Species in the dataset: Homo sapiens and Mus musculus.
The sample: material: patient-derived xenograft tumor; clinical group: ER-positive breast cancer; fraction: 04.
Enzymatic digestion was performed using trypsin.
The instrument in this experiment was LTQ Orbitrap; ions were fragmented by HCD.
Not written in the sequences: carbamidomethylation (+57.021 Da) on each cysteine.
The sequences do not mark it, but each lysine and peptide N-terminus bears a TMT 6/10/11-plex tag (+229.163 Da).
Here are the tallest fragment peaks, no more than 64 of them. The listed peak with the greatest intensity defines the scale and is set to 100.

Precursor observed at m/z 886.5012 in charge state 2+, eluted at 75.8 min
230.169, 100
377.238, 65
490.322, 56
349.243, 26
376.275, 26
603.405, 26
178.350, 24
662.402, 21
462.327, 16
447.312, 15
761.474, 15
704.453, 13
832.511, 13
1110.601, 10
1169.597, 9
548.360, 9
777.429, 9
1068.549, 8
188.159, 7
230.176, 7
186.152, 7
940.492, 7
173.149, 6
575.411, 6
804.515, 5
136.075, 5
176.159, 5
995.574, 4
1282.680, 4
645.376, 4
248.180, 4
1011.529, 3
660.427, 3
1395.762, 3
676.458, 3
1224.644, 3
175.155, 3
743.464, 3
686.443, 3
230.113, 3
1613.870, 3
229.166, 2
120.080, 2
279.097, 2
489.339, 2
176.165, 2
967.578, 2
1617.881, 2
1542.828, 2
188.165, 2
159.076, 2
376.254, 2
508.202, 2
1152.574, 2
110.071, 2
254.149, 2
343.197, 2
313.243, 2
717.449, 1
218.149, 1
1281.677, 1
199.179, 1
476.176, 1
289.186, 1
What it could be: {"FLLTGAYDNTAK": "99%"}
Calculated mass: 1770.9922 Da
Precursor error: -2.4 ppm
Intensity explained: 84%
Cleavages seen: 11 of 11
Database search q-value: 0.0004
Neutral mass: 1770.988 Da
Cleavage: one end was not made by the enzyme
Fragment annotation: 230.169 intact tag | 377.238 b1 | 490.322 b2 | 349.243 a1 | 376.275 y1 | 603.405 b3 | 662.402 y4 | 462.327 a2 | 447.312 y2 | 761.474 b5 | 704.453 b4 | 832.511 b6 | 1110.601 b8 | 1169.597 y9 | 548.360 y3 | 777.429 y5 | 1068.549 y8 | 940.492 y6 | 575.411 a3 | 804.515 a6 | 136.075 imm Y | 995.574 b7 | 1282.680 y10 | 645.376 y4-17 | 1011.529 y7 | 1395.762 y11 | 676.458 a4 | 1224.644 b9 | 743.464 b5-18 | 686.443 b4-18 | 230.113 internal TGA | 120.080 imm F | 279.097 internal YD | 967.578 a7 | 159.076 internal TG | 1152.574 y9-17 | 343.197 internal LTGA